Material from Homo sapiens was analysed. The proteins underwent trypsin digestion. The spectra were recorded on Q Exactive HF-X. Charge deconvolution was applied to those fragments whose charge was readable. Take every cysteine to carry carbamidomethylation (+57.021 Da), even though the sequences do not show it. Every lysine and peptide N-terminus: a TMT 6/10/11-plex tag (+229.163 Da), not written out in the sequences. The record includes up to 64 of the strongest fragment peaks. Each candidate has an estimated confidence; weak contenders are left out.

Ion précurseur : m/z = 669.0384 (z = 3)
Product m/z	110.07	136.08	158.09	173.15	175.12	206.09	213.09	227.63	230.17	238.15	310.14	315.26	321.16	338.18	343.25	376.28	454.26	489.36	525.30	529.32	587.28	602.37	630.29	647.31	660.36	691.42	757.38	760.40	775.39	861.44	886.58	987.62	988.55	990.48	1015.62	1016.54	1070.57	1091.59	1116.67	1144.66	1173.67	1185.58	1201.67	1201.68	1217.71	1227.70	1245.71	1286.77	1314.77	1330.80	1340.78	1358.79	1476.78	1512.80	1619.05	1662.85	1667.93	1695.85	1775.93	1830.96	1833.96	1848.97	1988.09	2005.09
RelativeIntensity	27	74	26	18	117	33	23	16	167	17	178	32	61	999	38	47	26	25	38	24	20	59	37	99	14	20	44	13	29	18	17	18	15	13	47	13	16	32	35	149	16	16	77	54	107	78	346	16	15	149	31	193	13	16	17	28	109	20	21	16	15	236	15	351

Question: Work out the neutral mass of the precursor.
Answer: Neutral mass: 2004.093 Da; formula: (m/z − 1.00728) × 3.

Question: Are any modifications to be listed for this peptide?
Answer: No reportable modification.

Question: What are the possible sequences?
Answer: LGEKEETIPPDYR
ID confidence: 99%

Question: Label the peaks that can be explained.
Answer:
136.08,imm Y
158.09,y1-NH3
175.12,y1
213.09,internal-PD
230.17,intact tag
310.14,internal-PPD
315.26,a1
321.16,y2-NH3
338.18,y2
343.25,b1
529.32,b3
630.29,y5-NH3
647.31,y5
760.40,y6
861.44,y7
886.58,b4
987.62,a5
990.48,y8
1015.62,b5
1116.67,a6
1144.66,b6
1217.71,a7
1227.70,b7-H2O
1245.71,b7
1330.80,a8
1340.78,b8-H2O
1358.79,b8
1476.78,y10
1662.85,y12
1667.93,b11
2005.09,precursor

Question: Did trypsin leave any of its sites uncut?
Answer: missed=1; after K4.

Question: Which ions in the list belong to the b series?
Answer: b1, b3, b4, b5, b6, b7, b8 and b11.

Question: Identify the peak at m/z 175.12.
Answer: The ion observed at m/z 175.12 is y1. It represents the last residue (R), charge 1+.